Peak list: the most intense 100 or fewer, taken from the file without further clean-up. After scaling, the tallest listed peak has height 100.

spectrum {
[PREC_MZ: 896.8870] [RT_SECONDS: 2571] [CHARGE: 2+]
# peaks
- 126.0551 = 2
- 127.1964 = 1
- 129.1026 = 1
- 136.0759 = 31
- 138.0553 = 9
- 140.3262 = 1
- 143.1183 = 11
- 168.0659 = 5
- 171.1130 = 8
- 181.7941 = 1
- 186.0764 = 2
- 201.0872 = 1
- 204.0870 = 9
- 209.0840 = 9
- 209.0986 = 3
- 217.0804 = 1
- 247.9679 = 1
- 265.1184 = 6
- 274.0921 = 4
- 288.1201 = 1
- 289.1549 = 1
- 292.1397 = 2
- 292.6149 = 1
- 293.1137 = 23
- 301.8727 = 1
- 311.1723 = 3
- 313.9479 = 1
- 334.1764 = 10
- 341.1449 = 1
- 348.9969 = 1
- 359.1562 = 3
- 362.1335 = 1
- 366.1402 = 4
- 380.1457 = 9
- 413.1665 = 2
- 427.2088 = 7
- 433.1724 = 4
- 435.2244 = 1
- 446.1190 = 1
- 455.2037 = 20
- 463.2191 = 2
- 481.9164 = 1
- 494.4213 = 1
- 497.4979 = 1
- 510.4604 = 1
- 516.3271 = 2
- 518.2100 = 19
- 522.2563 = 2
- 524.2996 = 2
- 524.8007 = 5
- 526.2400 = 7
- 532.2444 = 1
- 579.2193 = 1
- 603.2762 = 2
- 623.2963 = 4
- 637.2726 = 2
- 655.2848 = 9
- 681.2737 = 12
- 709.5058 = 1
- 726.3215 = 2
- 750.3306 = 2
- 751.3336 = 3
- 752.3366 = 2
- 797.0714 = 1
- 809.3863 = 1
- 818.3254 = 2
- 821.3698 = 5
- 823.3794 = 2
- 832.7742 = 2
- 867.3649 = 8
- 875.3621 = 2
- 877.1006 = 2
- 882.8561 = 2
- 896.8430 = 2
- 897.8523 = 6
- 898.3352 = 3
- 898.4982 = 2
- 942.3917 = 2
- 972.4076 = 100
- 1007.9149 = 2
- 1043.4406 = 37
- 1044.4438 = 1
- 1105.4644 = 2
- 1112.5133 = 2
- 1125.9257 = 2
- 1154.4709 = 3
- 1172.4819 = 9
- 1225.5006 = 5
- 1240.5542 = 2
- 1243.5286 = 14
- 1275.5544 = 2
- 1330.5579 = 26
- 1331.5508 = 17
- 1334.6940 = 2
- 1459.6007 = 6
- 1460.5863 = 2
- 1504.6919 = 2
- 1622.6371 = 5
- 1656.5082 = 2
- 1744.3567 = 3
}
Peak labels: 518.2100: y5, 681.2737: y6, 818.3254: y7, 875.3621: y8, 972.4076: y9, 1043.4406: y10, 1172.4819: y11, 1243.5286: y12, 1330.5579: y13, 1459.6007: y14, 171.1130: b2, 334.1764: b3, 463.2191: b4, 750.3306: b7, 821.3698: b8, 1275.5544: b12, 1154.4709: y11-H2O, 532.2444: b5-H2O, 603.2762: b6-H2O, 143.1183: a2, 435.2244: a4, 201.0872: internal AE, 217.0804: internal ES, 265.1184: internal YE-CO, 288.1201: internal ESA, 292.1397: internal PGH, 293.1137: internal YE, 359.1562: internal SAEA, 362.1335: internal YES-H2O, 380.1457: internal YES, 413.1665: internal PAED, 455.2037: internal PGHY, 623.2963: internal PGHYPA, 136.0759: immonium Y, 1044.4438: y10 M+1, 1331.5508: y13 M+1
Proposed sequence: AVYESAEAPGHYPAEDS (very strong)
Formula: C78H109N19O30; Mass error: +0.4 ppm; Cleavages seen: 11 of 16; Protein: Src substrate cortactin (CTTN, Q14247); Residues: 468-484; Organism: Homo sapiens; Precursor neutral mass: 1791.759 Da

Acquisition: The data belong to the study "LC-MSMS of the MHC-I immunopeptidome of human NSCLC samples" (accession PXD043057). Species sampled: Homo sapiens. Sample details: material: lung tumor tissue; clinical group: non-small cell lung carcinoma; extract: MHC class I immunoprecipitation (W6/32), eluted peptides. Protease digestion: not performed. Which instrument? orbitrap.